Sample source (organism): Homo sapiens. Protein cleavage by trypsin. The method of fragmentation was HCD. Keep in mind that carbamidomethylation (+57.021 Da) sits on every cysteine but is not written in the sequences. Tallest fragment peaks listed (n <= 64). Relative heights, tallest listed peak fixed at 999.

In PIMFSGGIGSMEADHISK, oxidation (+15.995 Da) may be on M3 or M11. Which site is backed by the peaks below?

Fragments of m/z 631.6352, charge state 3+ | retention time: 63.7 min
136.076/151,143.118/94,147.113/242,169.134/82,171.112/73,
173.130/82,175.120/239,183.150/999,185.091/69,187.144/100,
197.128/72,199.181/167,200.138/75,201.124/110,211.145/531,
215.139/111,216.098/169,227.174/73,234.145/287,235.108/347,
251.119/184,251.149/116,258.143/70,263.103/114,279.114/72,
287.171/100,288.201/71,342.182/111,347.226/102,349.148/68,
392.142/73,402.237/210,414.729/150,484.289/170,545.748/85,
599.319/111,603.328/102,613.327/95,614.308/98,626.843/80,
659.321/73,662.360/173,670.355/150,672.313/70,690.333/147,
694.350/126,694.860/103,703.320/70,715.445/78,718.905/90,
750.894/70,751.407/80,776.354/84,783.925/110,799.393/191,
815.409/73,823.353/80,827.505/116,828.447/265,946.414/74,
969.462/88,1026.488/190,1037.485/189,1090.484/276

The position is M11, as in PIMFSGGIGSM[Oxidation]EADHISK. Localization to M11 is in line with b3 at 342.182, b7 at 690.333 and y10 at 1090.484; localization to M3 is not.

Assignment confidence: near certain, 99%
Ion assignments: 143.12 internal GI-CO; 147.11 y1; 171.11 internal GI; 173.13 internal IS-CO; 183.15 a2; 201.12 internal IS; 211.15 b2; 234.15 y2; 235.11 internal FS; 251.15 internal HI; 258.14 internal IGS; 342.18 b3; 347.23 y3; 484.29 y4; 545.75 y10(2+); 599.32 y5; 659.32 y13(2+); 670.36 y6; 672.31 b7-H2O; 690.33 b7; 776.35 y15(2+); 799.39 y7; 946.41 y8; 969.46 y9-CH4SO; 1026.49 y10-CH4SO; 1090.48 y10